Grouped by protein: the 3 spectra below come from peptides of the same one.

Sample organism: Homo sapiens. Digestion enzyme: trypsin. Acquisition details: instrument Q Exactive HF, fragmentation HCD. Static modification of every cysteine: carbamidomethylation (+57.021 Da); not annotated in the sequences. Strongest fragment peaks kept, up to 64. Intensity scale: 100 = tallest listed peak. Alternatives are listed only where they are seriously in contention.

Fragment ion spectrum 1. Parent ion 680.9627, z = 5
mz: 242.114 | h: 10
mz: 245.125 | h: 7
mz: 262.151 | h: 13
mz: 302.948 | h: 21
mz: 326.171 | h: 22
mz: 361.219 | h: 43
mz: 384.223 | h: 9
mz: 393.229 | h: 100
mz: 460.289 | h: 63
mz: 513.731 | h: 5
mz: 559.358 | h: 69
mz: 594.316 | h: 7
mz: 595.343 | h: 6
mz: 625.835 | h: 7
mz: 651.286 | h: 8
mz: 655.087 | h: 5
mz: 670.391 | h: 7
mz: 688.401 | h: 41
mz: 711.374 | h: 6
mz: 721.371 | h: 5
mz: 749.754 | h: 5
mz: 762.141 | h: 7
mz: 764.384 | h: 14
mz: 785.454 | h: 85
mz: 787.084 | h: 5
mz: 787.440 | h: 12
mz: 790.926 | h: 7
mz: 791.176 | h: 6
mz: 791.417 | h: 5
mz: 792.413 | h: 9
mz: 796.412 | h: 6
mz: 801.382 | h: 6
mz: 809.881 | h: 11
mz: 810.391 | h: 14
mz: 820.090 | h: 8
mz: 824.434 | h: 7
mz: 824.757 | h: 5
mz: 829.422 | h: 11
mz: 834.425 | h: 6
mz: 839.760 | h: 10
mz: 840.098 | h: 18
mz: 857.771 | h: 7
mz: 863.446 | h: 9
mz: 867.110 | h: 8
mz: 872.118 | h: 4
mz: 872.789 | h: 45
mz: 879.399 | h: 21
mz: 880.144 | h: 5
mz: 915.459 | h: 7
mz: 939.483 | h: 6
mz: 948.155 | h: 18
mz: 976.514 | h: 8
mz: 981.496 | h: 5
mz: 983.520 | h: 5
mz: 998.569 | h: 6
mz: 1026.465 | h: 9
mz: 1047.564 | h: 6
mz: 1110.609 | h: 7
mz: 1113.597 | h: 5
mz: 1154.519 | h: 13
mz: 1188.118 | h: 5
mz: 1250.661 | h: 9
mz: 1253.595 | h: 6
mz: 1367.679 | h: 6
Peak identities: y2 262.151, y3 361.219, y4 460.289, y5 559.358, y6 688.401, y7 785.454, y7 2+ 393.229, y10 1110.609, y19 3+ 749.754, b2 242.114, b6 651.286, b8 879.399, b9 1026.465, b9 2+ 513.731, b10 1154.519, b11 1253.595, b14 2+ 809.881, b21 3+ 839.760, b22 3+ 872.789, b24 3+ 948.155, y2-NH3 245.125, y6-H2O 670.391, y7-H2O 2+ 384.223, internal PEV 326.171, b21 3+ 13C 840.098
Best match: [Acetyl]-AQGSHQIDFQVLHDLRQKFPEVPEVVVSR
Reliability: secure, 99%
Other candidates: none close

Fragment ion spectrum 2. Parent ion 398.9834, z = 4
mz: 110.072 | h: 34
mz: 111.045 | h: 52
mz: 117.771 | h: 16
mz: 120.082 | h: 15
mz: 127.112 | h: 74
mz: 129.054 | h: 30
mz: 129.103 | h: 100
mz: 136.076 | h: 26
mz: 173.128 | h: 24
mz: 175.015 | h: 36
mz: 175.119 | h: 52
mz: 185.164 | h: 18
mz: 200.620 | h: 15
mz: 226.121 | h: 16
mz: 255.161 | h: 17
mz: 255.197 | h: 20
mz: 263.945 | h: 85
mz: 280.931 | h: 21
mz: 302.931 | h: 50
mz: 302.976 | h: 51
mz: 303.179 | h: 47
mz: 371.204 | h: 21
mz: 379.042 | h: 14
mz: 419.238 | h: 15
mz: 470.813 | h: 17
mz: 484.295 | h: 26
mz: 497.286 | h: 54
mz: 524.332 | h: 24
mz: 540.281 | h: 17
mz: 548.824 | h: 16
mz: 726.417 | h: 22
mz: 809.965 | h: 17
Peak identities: y1 175.119, y2 303.179, y3 2+ 200.620, y4 497.286, b3 371.204, b4 484.295, b6 726.417, b9 2+ 548.824, b2-NH3 226.121
Best match: KNQIEIKLEPPQR
Reliability: secure, 99%
Other candidates: none close

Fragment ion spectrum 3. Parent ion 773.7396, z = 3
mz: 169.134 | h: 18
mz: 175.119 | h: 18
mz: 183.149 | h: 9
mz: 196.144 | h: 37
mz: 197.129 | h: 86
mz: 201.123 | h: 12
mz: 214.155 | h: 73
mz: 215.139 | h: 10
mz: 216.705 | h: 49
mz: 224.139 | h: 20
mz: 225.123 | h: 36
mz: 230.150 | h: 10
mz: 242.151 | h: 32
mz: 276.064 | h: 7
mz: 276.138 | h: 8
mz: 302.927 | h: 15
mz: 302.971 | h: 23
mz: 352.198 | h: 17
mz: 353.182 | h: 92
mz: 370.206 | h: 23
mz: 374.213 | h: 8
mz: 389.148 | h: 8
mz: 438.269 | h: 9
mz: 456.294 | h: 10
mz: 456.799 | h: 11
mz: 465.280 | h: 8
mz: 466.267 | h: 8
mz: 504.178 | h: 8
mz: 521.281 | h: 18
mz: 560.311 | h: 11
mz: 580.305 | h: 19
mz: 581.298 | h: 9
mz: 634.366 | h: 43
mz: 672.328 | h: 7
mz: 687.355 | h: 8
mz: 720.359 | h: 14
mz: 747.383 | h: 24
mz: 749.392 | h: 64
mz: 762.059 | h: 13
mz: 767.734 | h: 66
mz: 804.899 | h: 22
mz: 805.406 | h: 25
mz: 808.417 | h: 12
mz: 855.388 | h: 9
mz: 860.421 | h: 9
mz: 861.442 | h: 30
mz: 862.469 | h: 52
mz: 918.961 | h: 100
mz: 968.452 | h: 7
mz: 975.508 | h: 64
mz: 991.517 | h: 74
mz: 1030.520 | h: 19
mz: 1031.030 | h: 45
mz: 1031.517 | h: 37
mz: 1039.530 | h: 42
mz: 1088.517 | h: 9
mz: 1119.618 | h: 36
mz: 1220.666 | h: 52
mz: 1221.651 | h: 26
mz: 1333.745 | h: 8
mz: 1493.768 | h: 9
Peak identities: y1 175.119, y3 374.213, y4 521.281, y5 634.366, y6 749.392, y7 862.469, y8 991.517, y9 1119.618, y9 2+ 560.311, y10 1220.666, y11 1333.745, y12 1493.768, y12 2+ 747.383, y13 2+ 804.899, y14 2+ 861.442, y15 2+ 918.961, y16 2+ 975.508, y17 2+ 1039.530, b2 242.151, b3 370.206, y17-H2O 2+ 1030.520, y17-NH3 2+ 1031.030, b2-H2O 224.139, b2-NH3 225.123, b3-H2O 352.198, b3-NH3 353.182, b4-H2O 465.280, b4-NH3 466.267, b5-H2O 580.305, b5-NH3 581.298, b7-H2O 808.417, b8-H2O 968.452, b12-H2O 2+ 720.359, a2 214.155, prec-H2O 3+ 767.734, internal LT-H2O 197.129, internal LT 215.139, internal TK 230.150, internal DC 276.064, internal IDC 389.148, internal DIDC 504.178, y13 2+ 13C 805.406
Best match: QLQIDIDCLTKEIDLFQAR
Reliability: secure, 99%
Other candidates: none close

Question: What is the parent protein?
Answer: TGF-beta-activated kinase 1 and MAP3K7-binding protein 2 (TAB2, Q9NYJ8).

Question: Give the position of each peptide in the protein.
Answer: AQGSHQIDFQVLHDLRQKFPEVPEVVVSR (2-30), KNQIEIKLEPPQR (323-335), QLQIDIDCLTKEIDLFQAR (601-619).

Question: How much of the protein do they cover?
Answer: They account for 61 of the protein's 693 residues (9%).